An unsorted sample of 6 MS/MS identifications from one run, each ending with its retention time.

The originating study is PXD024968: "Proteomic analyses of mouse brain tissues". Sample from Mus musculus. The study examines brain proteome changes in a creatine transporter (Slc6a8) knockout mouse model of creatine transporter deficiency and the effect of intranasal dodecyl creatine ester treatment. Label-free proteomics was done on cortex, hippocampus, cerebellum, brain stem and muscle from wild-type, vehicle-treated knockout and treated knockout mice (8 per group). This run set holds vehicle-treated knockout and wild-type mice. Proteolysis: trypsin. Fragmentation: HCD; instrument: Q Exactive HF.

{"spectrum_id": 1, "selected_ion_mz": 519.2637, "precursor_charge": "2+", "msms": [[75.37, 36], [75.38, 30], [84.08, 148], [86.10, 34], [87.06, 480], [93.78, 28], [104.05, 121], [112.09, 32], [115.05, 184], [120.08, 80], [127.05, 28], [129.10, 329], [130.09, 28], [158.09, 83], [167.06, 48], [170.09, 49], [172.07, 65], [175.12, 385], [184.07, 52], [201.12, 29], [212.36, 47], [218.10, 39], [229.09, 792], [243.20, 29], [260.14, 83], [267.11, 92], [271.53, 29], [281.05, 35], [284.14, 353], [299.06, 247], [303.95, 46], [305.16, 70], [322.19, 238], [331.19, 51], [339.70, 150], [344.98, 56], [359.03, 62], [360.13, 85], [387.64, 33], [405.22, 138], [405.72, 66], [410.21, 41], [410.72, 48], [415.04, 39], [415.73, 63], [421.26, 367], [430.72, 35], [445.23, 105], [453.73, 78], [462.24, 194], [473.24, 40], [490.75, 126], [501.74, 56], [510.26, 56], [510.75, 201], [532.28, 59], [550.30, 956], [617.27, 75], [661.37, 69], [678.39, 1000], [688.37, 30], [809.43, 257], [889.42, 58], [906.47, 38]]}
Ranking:
#1 GGNMKEVFR (prob. 0.99)
Identified fragments: 175.12: y1 +R, 322.19: y2 +F, 421.26: y3 +V, 550.30: y4 +E, 678.39: y5 +K, 339.70: y5++, 809.43: y6 +M, 405.22: y6++, 462.24: y7++ +N, 490.75: y8++ +G, 115.05: b2 +GG, 229.09: b3 +N, 360.13: b4 +M, 617.27: b6 +KE, 158.09: y1-NH3, 305.16: y2-NH3, 532.28: y4-H2O, 661.37: y5-NH3, 331.19: y5-NH3++, 453.73: y7-NH3++, 87.06: a2, 510.26: precursor-H2O++, 510.75: precursor-NH3++, 172.07: int GN, 260.14: int MK, 84.08: K-NH3 immonium, 104.05: M immonium, 112.09: R-NH3 immonium, 120.08: F immonium
Recorded at 20.5 min

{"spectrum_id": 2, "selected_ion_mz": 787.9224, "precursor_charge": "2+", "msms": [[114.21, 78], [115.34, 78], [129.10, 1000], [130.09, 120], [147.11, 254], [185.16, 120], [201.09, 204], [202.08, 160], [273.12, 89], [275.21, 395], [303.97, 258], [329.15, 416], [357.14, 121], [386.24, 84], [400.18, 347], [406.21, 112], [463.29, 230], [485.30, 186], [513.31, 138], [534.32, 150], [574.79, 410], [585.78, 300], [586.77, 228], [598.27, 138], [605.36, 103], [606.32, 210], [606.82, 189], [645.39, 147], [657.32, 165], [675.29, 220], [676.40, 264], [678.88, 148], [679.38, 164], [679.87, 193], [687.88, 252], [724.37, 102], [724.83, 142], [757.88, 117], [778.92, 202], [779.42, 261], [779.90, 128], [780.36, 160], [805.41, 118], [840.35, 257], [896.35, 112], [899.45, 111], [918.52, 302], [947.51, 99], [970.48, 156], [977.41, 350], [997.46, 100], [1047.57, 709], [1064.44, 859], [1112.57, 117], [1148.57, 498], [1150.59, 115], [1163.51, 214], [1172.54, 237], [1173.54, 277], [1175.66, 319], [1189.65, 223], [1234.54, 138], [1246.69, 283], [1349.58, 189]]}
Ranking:
#1 AEQAKEEIAAASTKK (prob. 0.99)
Identified fragments: 147.11: y1 +K, 275.21: y2 +K, 463.29: y4 +ST, 534.32: y5 +A, 605.36: y6 +A, 676.40: y7 +A, 918.52: y9 +EI, 1047.57: y10 +E, 1175.66: y11 +K, 1246.69: y12 +A, 687.88: y13++ +Q, 201.09: b2 +AE, 329.15: b3 +Q, 400.18: b4 +A, 657.32: b6 +KE, 899.45: b8 +EI, 970.48: b9 +A, 1112.57: b11 +AA, 129.10: y1-H2O, 130.09: y1-NH3, 386.24: y8-H2O++, 678.88: y13-H2O++, 679.38: y13-NH3++, 778.92: precursor-H2O++, 779.42: precursor-NH3++, 679.87: y13-NH3++ iso1
Probably co-isolated: KVDAVSHMESSGSSR (2+, m/z 788.87): 513.31: b5, 840.35: y8, 977.41: y9, 1064.44: y10, 1163.51: y11, 1349.58: y13
Recorded at 13.3 min

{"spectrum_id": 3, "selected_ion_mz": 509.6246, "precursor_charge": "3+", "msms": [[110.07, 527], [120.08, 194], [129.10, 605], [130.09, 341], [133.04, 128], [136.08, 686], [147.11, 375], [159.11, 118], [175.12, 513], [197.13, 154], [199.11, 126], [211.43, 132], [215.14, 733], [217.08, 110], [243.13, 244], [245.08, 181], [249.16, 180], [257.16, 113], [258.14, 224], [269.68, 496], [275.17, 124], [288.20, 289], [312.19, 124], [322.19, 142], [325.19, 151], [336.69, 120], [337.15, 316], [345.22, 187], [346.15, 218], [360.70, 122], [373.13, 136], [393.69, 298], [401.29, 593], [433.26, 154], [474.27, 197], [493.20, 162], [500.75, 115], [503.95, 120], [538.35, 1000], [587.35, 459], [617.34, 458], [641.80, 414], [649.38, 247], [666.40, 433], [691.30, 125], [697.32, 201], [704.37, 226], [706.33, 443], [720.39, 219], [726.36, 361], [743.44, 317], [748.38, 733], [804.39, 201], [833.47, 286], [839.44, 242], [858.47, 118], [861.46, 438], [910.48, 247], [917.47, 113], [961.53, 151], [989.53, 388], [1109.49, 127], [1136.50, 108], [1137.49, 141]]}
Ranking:
#1 YIRPSMLQHLLR (prob. 0.99)
Identified fragments: 175.12: y1 +R, 288.20: y2 +L, 401.29: y3 +L, 538.35: y4 +H, 269.68: y4++, 666.40: y5 +Q, 433.26: b3 +YIR, 617.34: b5 +PS, 748.38: b6 +M, 861.46: b7 +L, 989.53: b8 +Q, 649.38: y5-NH3, 325.19: y5-NH3++, 249.16: a2, 720.39: a6, 833.47: a7, 961.53: a8, 503.95: precursor-NH3+++, 110.07: H immonium, 136.08: Y immonium
Recorded at 48.0 min

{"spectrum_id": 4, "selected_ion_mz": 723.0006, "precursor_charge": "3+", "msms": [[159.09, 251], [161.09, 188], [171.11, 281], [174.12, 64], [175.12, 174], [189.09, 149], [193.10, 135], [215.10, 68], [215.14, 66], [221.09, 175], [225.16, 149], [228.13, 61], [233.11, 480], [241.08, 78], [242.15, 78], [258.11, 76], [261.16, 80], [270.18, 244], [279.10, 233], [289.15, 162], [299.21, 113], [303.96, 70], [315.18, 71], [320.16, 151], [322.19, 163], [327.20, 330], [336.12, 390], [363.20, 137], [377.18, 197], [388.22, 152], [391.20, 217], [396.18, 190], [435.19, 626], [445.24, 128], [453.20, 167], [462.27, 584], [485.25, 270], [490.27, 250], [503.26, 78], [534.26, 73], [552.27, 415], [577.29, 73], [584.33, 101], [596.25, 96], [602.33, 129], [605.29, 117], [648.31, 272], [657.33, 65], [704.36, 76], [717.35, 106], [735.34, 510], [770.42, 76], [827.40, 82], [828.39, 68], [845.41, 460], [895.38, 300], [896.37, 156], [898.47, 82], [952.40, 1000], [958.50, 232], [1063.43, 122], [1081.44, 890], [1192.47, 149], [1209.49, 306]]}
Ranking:
#1 TSWKVDQLQEGC[+57.0215]SYYFR (prob. 0.99)
Identified fragments: 175.12: y1 +R, 322.19: y2 +F, 485.25: y3 +Y, 648.31: y4 +Y, 735.34: y5 +S, 895.38: y6 +C[+57.0215], 952.40: y7 +G, 1081.44: y8 +E, 1209.49: y9 +Q, 189.09: b2 +TS, 503.26: b4 +WK, 602.33: b5 +V, 845.41: b7 +DQ, 958.50: b8 +L, 1063.43: y8-H2O, 1192.47: y9-NH3, 596.25: y9-H2O++, 827.40: b7-H2O, 828.39: b7-NH3, 161.09: a2, 215.10: int VD, 242.15: int QL, 258.11: int QE, 315.18: int WK, 159.09: W immonium
Recorded at 57.7 min

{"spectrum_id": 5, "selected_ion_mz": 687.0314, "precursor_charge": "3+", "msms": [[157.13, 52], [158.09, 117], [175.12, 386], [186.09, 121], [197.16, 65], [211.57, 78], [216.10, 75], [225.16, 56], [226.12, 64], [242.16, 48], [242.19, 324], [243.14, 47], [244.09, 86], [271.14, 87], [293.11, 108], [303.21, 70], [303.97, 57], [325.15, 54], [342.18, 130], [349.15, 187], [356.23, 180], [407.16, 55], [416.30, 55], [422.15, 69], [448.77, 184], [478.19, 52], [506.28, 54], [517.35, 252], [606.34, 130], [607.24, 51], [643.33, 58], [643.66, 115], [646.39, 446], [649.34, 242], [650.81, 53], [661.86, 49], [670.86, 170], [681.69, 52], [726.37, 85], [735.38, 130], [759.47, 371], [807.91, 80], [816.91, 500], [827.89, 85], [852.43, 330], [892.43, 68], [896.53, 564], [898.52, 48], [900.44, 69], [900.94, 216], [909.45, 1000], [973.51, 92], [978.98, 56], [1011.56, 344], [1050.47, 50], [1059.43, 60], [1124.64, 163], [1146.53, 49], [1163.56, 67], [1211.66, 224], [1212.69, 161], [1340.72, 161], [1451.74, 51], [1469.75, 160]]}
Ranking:
#1 IKNAYEESLDHLETLKR (prob. 0.99)
Identified fragments: 175.12: y1 +R, 303.21: y2 +K, 416.30: y3 +L, 517.35: y4 +T, 646.39: y5 +E, 759.47: y6 +L, 896.53: y7 +H, 448.77: y7++, 1011.56: y8 +D, 506.28: y8++, 1124.64: y9 +L, 1211.66: y10 +S, 606.34: y10++, 1340.72: y11 +E, 670.86: y11++, 1469.75: y12 +E, 735.38: y12++, 816.91: y13++ +Y, 852.43: y14++ +A, 909.45: y15++ +N, 973.51: y16++ +K, 649.34: y16+++, 242.19: b2 +IK, 356.23: b3 +N, 1163.56: b10, 650.81: b11++ +H, 158.09: y1-NH3, 661.86: y11-H2O++, 1451.74: y12-H2O, 726.37: y12-H2O++, 807.91: y13-H2O++, 900.44: y15-H2O++, 900.94: y15-NH3++, 225.16: b2-NH3, 1146.53: b10-NH3, 186.09: int NA, 243.14: int KN, 293.11: int YE, 349.15: int NAY, 422.15: int YEE, 478.19: int NAYE
Recorded at 42.3 min

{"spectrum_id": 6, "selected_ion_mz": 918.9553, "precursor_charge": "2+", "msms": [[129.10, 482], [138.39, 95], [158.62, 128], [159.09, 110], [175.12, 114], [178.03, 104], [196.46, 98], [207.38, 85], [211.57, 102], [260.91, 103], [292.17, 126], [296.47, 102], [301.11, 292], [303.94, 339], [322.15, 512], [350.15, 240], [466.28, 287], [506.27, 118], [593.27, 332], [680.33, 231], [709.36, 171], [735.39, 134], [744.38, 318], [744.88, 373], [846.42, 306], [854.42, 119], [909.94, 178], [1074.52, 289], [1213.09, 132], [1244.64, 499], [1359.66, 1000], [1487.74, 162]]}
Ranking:
#1 WYKDGIEVHAGDKYR (prob. 0.99)
Identified fragments: 175.12: y1 +R, 466.28: y3 +KY, 709.36: y6 +AGD, 846.42: y7 +H, 1074.52: y9 +EV, 1244.64: y11 +GI, 1359.66: y12 +D, 680.33: y12++, 1487.74: y13 +K, 744.38: y13++, 350.15: b2 +WY, 593.27: b4 +KD, 735.39: y13-H2O++, 322.15: a2, 909.94: precursor-H2O++, 292.17: int YK, 159.09: W immonium, 744.88: y13++ iso1
Recorded at 28.9 min